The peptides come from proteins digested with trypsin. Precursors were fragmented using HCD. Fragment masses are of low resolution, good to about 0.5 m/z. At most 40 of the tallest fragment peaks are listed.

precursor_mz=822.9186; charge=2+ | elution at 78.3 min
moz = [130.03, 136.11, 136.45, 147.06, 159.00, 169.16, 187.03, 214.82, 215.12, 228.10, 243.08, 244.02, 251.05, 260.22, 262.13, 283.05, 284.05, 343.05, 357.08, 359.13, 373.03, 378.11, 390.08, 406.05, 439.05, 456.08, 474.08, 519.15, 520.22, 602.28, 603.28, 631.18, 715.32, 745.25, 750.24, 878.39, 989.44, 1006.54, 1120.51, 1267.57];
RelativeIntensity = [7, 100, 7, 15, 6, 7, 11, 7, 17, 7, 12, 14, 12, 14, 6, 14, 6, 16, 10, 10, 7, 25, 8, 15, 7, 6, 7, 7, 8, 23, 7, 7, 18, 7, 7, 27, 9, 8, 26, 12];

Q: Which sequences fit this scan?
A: VDYFNQYINEVLK, probability 0.99

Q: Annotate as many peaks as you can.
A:
mz,ion
147.06,y1 +K
260.22,y2 +L
359.13,y3 +V
602.28,y5 +NE
715.32,y6 +I
878.39,y7 +Y
1006.54,y8 +Q
1120.51,y9 +N
1267.57,y10 +F
215.12,b2 +VD
378.11,b3 +Y
130.03,y1-NH3
243.08,y2-NH3
989.44,y8-NH3
750.24,b6-NH3
187.03,a2
136.11,imm. Y
603.28,y5 M+1

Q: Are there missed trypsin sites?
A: There are none.

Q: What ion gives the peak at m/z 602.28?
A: The peak at m/z 602.28 is the ion y5, which here means the last 5 residues (NEVLK), charge 1+.